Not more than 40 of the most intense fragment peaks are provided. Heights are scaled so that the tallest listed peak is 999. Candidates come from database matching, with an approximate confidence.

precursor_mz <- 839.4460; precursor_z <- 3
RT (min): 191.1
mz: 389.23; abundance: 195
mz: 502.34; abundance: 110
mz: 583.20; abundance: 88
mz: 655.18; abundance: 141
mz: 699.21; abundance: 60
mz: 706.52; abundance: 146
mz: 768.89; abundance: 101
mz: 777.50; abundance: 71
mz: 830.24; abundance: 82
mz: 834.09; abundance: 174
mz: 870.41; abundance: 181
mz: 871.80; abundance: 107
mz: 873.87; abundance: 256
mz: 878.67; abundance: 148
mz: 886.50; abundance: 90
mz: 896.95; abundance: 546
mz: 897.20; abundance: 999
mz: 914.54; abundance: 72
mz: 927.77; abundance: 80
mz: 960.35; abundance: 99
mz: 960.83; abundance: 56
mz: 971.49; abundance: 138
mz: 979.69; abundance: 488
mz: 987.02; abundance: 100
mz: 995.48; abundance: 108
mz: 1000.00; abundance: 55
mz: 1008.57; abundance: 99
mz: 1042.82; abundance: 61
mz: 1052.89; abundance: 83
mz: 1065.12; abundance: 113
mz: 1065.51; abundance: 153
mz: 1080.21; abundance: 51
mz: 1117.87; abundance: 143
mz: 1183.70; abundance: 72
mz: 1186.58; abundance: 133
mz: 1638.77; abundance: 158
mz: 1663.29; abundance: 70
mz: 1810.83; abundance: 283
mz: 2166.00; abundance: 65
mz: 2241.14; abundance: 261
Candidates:
* GAADVIAQVQNLEEAETAFGILEK: 0.90
Modified residues: none
Molecular formula: C110H178N28O39
Calculated monoisotopic mass: 2515.2806 Da
Error: +14.1 ppm
Matched intensity: 53%
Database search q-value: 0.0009
Precursor neutral mass: 2515.316 Da
Matched peaks:
mz,ion
389.23,y3
502.34,y4
655.18,b13++
706.52,y6
777.50,y7
870.41,b17++
878.67,y8
897.20,b18-H2O++
960.35,y17++
979.69,b19++
995.48,y18++
1638.77,b16
1810.83,b18
2241.14,b22

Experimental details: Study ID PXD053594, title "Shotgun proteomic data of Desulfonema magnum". Sample: Desulfonema magnum str. Montpellier. Conditions of this sample: material: cells; medium: 4-hydroxybenzoate; extract: whole-cell lysate, in-solution tryptic digest (shotgun). The digest was prepared with trypsin. Instrument | Bruker Daltonics amaZon series. Low-resolution MS/MS; allow 0.5 m/z on fragment masses.